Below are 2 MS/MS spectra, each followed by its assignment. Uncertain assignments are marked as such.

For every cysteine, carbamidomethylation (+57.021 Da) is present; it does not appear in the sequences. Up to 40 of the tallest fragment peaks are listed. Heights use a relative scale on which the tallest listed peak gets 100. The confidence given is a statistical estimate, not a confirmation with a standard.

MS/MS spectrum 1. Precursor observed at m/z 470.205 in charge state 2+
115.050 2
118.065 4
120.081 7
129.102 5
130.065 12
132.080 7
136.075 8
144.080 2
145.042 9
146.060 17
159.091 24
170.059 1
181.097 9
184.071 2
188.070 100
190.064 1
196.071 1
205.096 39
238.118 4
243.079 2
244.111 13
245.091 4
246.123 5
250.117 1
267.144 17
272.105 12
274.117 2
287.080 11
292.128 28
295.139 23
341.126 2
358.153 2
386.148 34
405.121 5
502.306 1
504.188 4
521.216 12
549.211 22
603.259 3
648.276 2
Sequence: unassigned

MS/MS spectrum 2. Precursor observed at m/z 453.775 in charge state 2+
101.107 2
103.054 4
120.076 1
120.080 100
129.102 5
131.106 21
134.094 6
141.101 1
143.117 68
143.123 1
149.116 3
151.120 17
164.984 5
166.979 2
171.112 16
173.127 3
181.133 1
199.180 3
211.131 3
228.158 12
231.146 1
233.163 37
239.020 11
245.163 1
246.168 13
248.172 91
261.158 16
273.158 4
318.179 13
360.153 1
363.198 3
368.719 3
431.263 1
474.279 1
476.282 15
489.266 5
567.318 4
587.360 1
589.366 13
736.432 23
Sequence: not identified

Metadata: The digest was prepared with trypsin. Fragmentation was carried out by HCD, with Q Exactive as the instrument.